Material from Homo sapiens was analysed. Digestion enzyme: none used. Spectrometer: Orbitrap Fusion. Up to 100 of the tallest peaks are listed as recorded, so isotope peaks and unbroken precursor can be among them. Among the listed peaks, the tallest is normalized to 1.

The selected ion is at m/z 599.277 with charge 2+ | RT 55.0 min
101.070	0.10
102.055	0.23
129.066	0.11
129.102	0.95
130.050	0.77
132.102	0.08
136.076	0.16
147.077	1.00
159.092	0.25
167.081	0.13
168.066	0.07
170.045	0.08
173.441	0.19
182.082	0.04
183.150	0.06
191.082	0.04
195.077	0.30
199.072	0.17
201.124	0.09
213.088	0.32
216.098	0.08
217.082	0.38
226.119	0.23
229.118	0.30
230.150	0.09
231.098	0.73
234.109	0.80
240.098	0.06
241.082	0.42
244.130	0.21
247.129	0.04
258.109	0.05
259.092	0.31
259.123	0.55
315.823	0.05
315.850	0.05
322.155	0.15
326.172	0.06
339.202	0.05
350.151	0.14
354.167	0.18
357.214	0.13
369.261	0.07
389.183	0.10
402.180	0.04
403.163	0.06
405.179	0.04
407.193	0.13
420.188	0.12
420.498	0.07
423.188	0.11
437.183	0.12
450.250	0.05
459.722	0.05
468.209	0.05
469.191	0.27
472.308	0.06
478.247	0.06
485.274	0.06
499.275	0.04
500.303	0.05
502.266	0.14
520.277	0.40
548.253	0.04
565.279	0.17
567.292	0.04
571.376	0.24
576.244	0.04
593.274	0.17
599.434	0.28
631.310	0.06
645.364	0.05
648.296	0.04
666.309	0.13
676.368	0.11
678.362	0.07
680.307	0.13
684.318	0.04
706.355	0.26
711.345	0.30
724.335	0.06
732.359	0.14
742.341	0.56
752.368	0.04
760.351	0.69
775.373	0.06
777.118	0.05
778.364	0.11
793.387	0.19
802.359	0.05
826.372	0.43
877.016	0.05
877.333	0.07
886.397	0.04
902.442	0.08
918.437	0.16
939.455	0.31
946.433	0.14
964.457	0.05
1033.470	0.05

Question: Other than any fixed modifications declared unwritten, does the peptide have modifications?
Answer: No reportable modification.

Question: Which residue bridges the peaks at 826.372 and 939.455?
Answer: The residue matching the gap of 113.083 is leucine or isoleucine (L/I), residue mass 113.084.

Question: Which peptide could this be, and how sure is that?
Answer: EELDKYWSQ 0.99

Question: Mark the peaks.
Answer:
101.070: imm Q
102.055: a1
129.066: y1-H2O
130.050: y1-NH3
136.076: imm Y
147.077: y1
159.092: imm W
201.124: internal LD-CO
216.098: y2-H2O
217.082: y2-NH3
229.118: internal LD
231.098: a2
234.109: y2
241.082: b2-H2O
244.130: internal DK
259.092: b2
322.155: internal YW-CO
350.151: internal YW
354.167: b3-H2O
357.214: internal LDK
402.180: y3-H2O
403.163: y3-NH3
405.179: y6-NH3 2+
407.193: internal DKY
420.188: y3
437.183: internal YWS
469.191: b4-H2O
478.247: internal KYW
520.277: internal LDKY
565.279: internal KYWS
593.274: internal DKYW
711.345: y5
760.351: b6-H2O
778.364: b6
826.372: y6
939.455: y7
946.433: b7-H2O
964.457: b7
1033.470: b8-H2O

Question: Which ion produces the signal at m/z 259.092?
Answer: m/z 259.092 corresponds to b2, i.e. the first 2 residues (EE), charge 1+.

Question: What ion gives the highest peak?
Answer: The signal at m/z 147.077 corresponds to y1, namely the last residue (Q), charge 1+.